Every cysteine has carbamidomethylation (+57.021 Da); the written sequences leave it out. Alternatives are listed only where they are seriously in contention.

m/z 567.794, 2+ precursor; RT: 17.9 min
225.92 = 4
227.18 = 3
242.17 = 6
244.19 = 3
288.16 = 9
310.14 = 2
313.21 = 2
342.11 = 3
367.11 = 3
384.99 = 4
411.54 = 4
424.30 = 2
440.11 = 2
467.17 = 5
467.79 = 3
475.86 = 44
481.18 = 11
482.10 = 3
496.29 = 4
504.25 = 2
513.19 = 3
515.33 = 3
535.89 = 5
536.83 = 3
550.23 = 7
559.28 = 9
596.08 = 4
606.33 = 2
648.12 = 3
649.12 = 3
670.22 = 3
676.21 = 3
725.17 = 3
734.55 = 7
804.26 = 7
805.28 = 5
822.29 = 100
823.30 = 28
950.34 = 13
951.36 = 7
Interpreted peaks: 310.14 = y2 | 367.11 = y3 | 481.18 = y4 | 725.17 = y6 | 822.29 = y7 | 950.34 = y8 | 475.86 = y8^2+ | 313.21 = b3 | 804.26 = y7-H2O | 482.10 = y4 M+1 | 823.30 = y7 M+1 | 951.36 = y8 M+1
ID: AIKPEDNGYK - confident
Chemical formula: C50H79N13O17; Calculated mass: 1133.5717 Da; Cleavages seen: 6 of 9; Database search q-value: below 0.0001; Source protein: Phosphomethylpyrimidine synthase (thiC, P45740); Observed mass: 1133.573 Da

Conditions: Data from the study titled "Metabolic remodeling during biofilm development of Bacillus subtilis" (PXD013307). Sample: Bacillus subtilis subsp. subtilis NCIB 3610 = ATCC 6051 = DSM 10. Sample conditions: strain: NCIB 3610; material: pellicle biofilm cells; time: 28 h. Cleavage enzyme: trypsin. Fragmentation | HCD. Fragment m/z values are accurate only to about 0.5.